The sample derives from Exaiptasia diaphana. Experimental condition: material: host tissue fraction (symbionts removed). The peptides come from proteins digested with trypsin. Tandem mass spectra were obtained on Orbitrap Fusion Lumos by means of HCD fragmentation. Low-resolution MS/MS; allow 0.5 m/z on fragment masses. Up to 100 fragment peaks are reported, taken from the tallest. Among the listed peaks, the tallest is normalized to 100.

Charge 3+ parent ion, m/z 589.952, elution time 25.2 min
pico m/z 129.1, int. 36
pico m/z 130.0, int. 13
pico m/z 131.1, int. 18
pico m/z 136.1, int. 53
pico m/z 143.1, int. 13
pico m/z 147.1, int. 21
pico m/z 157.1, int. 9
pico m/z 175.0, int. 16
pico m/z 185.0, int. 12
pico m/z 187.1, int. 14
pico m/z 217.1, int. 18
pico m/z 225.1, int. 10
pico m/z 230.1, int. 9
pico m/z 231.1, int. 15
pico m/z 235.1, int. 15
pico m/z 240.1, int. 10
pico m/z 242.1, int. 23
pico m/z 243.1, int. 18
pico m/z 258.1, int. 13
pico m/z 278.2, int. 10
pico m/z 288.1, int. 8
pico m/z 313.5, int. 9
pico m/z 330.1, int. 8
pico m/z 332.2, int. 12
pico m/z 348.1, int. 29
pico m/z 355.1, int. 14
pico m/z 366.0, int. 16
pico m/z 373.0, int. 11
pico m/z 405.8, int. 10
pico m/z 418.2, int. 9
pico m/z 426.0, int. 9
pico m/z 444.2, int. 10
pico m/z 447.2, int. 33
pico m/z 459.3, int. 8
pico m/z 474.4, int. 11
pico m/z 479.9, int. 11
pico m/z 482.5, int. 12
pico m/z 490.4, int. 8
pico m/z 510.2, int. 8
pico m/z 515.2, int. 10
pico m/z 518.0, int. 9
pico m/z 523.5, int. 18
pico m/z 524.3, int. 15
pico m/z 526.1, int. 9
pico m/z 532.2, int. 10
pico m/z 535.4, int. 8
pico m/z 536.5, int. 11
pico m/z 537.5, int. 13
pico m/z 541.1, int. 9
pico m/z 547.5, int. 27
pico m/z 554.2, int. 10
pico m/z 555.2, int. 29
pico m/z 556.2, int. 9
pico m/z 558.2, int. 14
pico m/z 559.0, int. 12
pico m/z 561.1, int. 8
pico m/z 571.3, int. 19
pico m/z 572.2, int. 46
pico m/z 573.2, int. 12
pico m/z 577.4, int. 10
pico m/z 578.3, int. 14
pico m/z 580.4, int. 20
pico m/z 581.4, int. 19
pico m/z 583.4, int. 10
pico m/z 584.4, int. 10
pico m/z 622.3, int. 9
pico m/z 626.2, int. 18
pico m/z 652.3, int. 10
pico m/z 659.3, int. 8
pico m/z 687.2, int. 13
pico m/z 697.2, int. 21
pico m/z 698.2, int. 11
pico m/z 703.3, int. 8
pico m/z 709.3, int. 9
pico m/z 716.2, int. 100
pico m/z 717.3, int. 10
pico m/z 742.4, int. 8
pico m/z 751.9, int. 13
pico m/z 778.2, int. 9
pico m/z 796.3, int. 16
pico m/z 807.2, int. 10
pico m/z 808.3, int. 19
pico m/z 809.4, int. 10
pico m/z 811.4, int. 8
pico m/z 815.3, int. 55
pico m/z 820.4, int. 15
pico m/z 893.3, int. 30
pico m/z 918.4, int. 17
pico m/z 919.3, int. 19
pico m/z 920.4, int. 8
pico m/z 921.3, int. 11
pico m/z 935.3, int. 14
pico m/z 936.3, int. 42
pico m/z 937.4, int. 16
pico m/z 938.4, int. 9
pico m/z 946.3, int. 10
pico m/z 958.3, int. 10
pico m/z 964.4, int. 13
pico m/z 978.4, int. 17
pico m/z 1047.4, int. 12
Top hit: KHEAFETDLAAHQDR [almost certain]
Modifications: none
Elemental formula: C75H114N24O26
Calculated monoisotopic mass: 1766.8336 Da
Explained intensity: 17%
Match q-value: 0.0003
Protein match: Uncharacterized protein (A0A913WUE9)
Taxon: Exaiptasia diaphana
Measured neutral mass: 1766.834 Da
Marked peaks: 175.0 is y1+, 405.8 is y7++, 418.2 is y3+, 479.9 is b8++, 536.5 is b9++, 555.2 is y4+, 556.2 is y4+ M+1, 572.2 is b10++, 578.3 is y10++, 626.2 is y5+, 687.2 is y12++, 697.2 is y6+, 698.2 is y6+ M+1, 742.4 is b6+, 751.9 is y13++, 820.4 is y14++, 958.3 is b8+